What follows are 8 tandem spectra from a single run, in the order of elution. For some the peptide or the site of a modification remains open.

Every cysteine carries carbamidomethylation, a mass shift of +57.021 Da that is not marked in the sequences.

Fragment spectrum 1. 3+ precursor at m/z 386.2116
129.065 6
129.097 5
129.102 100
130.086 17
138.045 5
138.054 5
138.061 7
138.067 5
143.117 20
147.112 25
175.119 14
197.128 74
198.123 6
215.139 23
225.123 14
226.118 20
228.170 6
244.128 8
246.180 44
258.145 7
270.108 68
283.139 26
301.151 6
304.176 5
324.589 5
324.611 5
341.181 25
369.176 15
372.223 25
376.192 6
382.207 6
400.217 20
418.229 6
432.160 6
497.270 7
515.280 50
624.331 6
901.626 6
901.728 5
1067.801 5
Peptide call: unidentified

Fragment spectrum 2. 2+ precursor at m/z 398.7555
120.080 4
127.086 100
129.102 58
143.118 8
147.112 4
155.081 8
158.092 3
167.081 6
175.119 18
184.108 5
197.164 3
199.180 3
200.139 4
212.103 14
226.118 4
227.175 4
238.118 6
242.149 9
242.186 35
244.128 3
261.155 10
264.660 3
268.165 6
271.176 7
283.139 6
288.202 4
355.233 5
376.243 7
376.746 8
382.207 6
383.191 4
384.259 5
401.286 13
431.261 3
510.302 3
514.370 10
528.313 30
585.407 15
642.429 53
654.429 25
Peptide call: NPIALLR (weak, 55%) or PNLALLR (very weak, 5%)
More than one sequence is compatible with the scan.
Ions assigned for the leading candidate:
* 158.092 = y1-NH3
* 175.119 = y1
* 184.108 = a2
* 212.103 = b2
* 271.176 = y2-NH3
* 288.202 = y2
* 384.259 = y3-NH3
* 401.286 = y3
* 585.407 = y5

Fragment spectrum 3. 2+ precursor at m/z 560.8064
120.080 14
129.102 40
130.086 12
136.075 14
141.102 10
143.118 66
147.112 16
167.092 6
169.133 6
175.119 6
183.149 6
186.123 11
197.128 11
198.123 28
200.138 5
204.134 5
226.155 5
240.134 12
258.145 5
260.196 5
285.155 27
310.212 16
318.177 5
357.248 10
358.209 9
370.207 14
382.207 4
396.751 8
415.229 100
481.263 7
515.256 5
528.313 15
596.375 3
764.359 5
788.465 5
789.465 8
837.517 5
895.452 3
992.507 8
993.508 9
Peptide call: KPDFFEPLK (strong, 85%)
Chemical formula: C55H81N11O14 | Stretches of unproven order: D3-E6
Ions assigned:
* 120.080 = imm. F
* 129.102 = y1-H2O
* 130.086 = y1-NH3
* 147.112 = y1
* 226.155 = b2
* 260.196 = y2
* 357.248 = y3
* 382.207 = y6-NH3^2+
* 764.359 = b6
* 895.452 = y7
* 992.507 = y8
* 993.508 = y8 isotope

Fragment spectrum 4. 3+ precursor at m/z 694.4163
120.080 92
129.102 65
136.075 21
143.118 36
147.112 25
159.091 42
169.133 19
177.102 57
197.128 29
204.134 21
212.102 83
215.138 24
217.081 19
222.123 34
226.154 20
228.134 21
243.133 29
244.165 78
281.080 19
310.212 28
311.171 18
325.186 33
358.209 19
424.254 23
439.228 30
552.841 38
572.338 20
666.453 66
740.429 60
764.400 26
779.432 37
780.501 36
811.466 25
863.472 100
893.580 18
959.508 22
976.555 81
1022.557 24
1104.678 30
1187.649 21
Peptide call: no peptide assigned

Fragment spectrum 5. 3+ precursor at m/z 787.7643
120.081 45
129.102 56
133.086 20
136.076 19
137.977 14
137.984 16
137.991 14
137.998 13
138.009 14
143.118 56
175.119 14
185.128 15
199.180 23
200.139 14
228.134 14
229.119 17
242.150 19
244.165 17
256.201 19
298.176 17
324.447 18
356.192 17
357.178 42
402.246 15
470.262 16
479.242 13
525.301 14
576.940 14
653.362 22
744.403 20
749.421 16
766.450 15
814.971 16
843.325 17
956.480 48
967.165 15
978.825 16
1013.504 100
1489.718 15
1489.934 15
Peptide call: LQDLLPSIINQLGPDNLDNLR (strong, 90%)
Chemical formula: C103H173N29O34 | Stretches of unproven order: L1-Q2, L5-L12, P14-D15, N16-D18, N19-L20
Ions assigned:
* 175.119 = y1
* 242.150 = b2
* 298.176 = internal LPS
* 356.192 = internal INQ
* 357.178 = b3
* 402.246 = y3
* 470.262 = b4
* 525.301 = internal PSIIN
* 653.362 = internal PSIINQ
* 744.403 = y6
* 749.421 = b7-H2O
* 956.480 = y8
* 1013.504 = y9

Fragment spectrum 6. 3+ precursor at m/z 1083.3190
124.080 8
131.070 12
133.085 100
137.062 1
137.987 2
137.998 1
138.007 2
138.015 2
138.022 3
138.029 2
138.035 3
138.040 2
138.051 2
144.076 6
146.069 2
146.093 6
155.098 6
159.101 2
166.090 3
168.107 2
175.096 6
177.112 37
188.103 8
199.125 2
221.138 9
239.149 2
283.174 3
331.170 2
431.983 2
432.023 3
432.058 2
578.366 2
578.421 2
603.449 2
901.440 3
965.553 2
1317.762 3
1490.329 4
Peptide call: none found

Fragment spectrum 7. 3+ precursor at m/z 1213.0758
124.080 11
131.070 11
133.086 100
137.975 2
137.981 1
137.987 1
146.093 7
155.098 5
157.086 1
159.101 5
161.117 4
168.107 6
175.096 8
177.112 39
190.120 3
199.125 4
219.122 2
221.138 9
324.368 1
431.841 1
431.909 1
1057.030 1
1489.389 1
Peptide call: unassigned

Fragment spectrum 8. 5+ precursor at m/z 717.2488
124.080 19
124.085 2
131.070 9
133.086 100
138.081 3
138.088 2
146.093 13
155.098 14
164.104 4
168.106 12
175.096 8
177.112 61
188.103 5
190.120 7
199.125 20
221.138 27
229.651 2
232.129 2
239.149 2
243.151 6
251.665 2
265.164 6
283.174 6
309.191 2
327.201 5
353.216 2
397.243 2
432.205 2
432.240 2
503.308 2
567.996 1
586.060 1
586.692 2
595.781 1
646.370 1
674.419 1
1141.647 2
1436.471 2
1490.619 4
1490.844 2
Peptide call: no confident match

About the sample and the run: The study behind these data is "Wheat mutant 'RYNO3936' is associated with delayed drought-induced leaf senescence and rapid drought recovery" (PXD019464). The specimen is from Triticum aestivum. Leaf TCA/acetone protein extraction, reduction, MMTS alkylation, trypsin digestion, C18 stage-tip cleanup, iTRAQ labelling, LC-MS/MS on Orbitrap Fusion. The sample: material: leaf. enzyme=trypsin. Mass spectrometer used: Orbitrap Fusion.